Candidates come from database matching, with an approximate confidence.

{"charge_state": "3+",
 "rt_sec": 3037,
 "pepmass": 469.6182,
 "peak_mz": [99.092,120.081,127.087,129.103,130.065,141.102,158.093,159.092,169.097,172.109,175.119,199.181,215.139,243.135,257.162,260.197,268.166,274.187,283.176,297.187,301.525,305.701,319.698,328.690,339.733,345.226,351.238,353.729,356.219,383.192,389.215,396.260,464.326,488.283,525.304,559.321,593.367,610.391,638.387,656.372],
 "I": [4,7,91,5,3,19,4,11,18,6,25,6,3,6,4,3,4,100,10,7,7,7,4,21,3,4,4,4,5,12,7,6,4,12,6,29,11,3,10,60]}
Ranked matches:
- [+57.0215]-PKLELLPAVDVR: 0.50
- PK[+57.0215]LELLPAVDVR: 0.25
- another sequence or form: 0.25
The fragments leave the site open.
Neutral mass: 1405.833 Da
Matched peaks (first sequence): 127.087 a1, 141.102 internal PA-CO, 158.093 y1-NH3, 169.097 internal PA, 175.119 y1, 215.139 internal LE-CO, 243.135 internal LE, 257.162 y2-NH3, 268.166 internal PAV, 274.187 y2, 283.176 b2, 319.698 b5++, 328.690 y6++, 356.219 internal LEL, 383.192 internal PAVD, 389.215 y3, 396.260 b3, 488.283 y4, 525.304 b4, 559.321 y5, 610.391 a5, 638.387 b5, 656.372 y6

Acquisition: The sample analysed here came from Streptomyces peucetius subsp. caesius. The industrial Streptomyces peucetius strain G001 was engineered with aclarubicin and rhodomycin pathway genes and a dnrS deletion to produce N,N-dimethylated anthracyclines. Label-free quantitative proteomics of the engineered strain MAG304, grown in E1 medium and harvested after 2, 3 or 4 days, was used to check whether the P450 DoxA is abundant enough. Protease for the digest: trypsin. The fragmentation method was HCD, and the measurements were made on Q Exactive HF.